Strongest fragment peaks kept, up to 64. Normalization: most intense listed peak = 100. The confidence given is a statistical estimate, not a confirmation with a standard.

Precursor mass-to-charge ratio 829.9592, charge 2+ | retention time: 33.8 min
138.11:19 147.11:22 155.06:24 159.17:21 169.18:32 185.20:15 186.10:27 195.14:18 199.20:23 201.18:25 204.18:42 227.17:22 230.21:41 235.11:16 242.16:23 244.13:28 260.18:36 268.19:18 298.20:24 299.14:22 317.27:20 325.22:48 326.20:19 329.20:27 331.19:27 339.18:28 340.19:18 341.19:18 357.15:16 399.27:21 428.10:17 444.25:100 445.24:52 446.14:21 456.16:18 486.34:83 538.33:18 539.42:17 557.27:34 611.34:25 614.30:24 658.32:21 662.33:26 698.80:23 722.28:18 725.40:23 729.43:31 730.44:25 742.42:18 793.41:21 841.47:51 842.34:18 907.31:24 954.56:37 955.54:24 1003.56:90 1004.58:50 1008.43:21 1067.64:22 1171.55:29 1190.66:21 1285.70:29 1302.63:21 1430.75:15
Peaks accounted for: {"147.11": "y1 +K", "260.18": "y2 +L", "486.34": "y4 +PE", "557.27": "y5 +A", "614.30": "y6 +G", "742.42": "y7 +Q", "841.47": "y8 +V", "954.56": "y9 +I", "1067.64": "y10 +L", "230.21": "b2 +TQ", "317.27": "b3 +S", "242.16": "y2-H2O", "725.40": "y7-NH3", "842.34": "y8 M+1", "955.54": "y9 M+1"}
Assignment: TQSFQLIVQGAPELK - 0.99
Modifications: none | Calculated monoisotopic mass: 1657.9039 Da | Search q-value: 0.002 | From protein: Basal cell adhesion molecule (Bcam, Q9R069) | Residues: 431-445 | Protein's organism: Mus musculus | Observed mass: 1657.904 Da

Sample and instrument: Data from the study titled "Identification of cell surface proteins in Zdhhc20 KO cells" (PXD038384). The sample was sourced from Mus musculus. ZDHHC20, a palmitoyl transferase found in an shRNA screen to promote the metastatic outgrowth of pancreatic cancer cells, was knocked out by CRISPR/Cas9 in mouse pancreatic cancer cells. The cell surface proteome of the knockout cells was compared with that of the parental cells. Cell surface proteins biotinylated with Sulfo-NHS-SS-biotin and enriched, then digested; about 1 µg loaded on Evotips and separated on an Evosep One (15 cm column, 44 min) coupled to an Orbitrap Fusion Lumos, positive mode, with ion trap CID MS2. The sample: material: pancreatic cancer cells; genotype: wild type (parental); extract: cell surface biotinylation enrichment. enzyme=trypsin. For these measurements the instrument was Orbitrap Fusion Lumos and fragmentation was done by HCD. Low-resolution MS/MS; allow 0.5 m/z on fragment masses.